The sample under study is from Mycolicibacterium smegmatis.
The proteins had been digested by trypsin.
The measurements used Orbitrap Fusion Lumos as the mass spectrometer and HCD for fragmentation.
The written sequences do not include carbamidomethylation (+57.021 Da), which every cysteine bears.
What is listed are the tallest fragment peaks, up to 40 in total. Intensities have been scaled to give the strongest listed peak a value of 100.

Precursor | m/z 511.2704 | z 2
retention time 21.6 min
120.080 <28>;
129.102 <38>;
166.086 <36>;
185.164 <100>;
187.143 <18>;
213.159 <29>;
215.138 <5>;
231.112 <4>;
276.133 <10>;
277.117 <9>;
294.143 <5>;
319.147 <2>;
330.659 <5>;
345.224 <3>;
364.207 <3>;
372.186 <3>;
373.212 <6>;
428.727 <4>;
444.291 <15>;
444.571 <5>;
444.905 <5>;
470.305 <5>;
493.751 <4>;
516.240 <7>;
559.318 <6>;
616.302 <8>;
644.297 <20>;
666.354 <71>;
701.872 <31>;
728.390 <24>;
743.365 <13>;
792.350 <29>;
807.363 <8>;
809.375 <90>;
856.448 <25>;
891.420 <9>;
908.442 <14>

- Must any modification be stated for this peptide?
  Nope.

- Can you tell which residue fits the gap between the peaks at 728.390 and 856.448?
  The separation is 128.058, consistent with glutamine (Q) at residue mass 128.059.

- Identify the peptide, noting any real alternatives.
  IVTREEQF
Conf.: 0.99
Could also be: none in contention

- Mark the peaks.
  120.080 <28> imm(F);
129.102 <38> ?;
166.086 <36> y1;
185.164 <100> a2;
187.143 <18> ?;
213.159 <29> b2;
215.138 <5> ?;
231.112 <4> ?;
276.133 <10> y2-H2O;
277.117 <9> y2-NH3;
294.143 <5> y2;
319.147 <2> ?;
330.659 <5> ?;
345.224 <3> ?;
364.207 <3> ?;
372.186 <3> ?;
373.212 <6> ?;
428.727 <4> b7 2+;
444.291 <15> ?;
444.571 <5> ?;
444.905 <5> ?;
470.305 <5> b4;
493.751 <4> ?;
516.240 <7> TREE internal;
559.318 <6> ?;
616.302 <8> ?;
644.297 <20> ?;
666.354 <71> ?;
701.872 <31> ?;
728.390 <24> b6;
743.365 <13> ?;
792.350 <29> y6-NH3;
807.363 <8> ?;
809.375 <90> y6;
856.448 <25> b7;
891.420 <9> y7-NH3;
908.442 <14> y7

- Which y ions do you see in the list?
  y1, y2, y6 and y7.

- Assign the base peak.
  The signal at m/z 185.164 corresponds to a2, namely the first 2 residues (IV), charge 1+, minus CO.